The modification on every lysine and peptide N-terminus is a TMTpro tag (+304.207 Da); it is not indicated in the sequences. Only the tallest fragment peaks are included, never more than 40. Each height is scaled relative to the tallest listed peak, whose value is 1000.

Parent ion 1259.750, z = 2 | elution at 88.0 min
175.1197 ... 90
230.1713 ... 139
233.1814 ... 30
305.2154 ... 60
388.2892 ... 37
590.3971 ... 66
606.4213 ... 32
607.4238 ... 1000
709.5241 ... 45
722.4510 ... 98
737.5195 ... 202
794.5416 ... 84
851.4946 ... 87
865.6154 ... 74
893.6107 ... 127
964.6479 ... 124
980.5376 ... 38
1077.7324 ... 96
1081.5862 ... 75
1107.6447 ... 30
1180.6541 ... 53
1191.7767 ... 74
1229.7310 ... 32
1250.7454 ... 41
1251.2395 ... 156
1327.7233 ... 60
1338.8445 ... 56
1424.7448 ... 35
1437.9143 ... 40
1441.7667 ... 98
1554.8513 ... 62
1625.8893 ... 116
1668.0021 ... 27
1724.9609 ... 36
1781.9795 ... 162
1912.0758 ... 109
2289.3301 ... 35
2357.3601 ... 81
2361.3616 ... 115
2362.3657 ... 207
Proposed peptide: KGVAINFVTEEDKR, probability 99%
Molecular formula: C94[13C]21H191N23[15N]6O32; Calculated monoisotopic mass: 2517.4737 Da; Bonds covered: 13 of 13; Protein's organism: Mus musculus; Neutral mass: 2517.485 Da
Peak labels:
175.1197 ... 90 y1
230.1713 ... 139 unknown
233.1814 ... 30 unknown
305.2154 ... 60 tag ion
388.2892 ... 37 unknown
590.3971 ... 66 y2-NH3
606.4213 ... 32 unknown
607.4238 ... 1000 y2
709.5241 ... 45 a1
722.4510 ... 98 y3
737.5195 ... 202 b1
794.5416 ... 84 b2
851.4946 ... 87 y4
865.6154 ... 74 a3
893.6107 ... 127 b3
964.6479 ... 124 b4
980.5376 ... 38 y5
1077.7324 ... 96 b5
1081.5862 ... 75 y6
1107.6447 ... 30 unknown
1180.6541 ... 53 y7
1191.7767 ... 74 b6
1229.7310 ... 32 unknown
1250.7454 ... 41 prec-H2O(2+)
1251.2395 ... 156 prec-NH3(2+)
1327.7233 ... 60 y8
1338.8445 ... 56 b7
1424.7448 ... 35 y9-NH3
1437.9143 ... 40 b8
1441.7667 ... 98 y9
1554.8513 ... 62 y10
1625.8893 ... 116 y11
1668.0021 ... 27 b10
1724.9609 ... 36 y12
1781.9795 ... 162 y13
1912.0758 ... 109 b12
2289.3301 ... 35 unknown
2357.3601 ... 81 unknown
2361.3616 ... 115 unknown
2362.3657 ... 207 unknown

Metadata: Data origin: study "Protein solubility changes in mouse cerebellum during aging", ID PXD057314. The sample was prepared from Mus musculus. Recorded for this sample: run type: fraction series; material: cerebellum; fraction: 20. The protease here was trypsin. Fragment spectra were generated by HCD and measured on Orbitrap Exploris 480.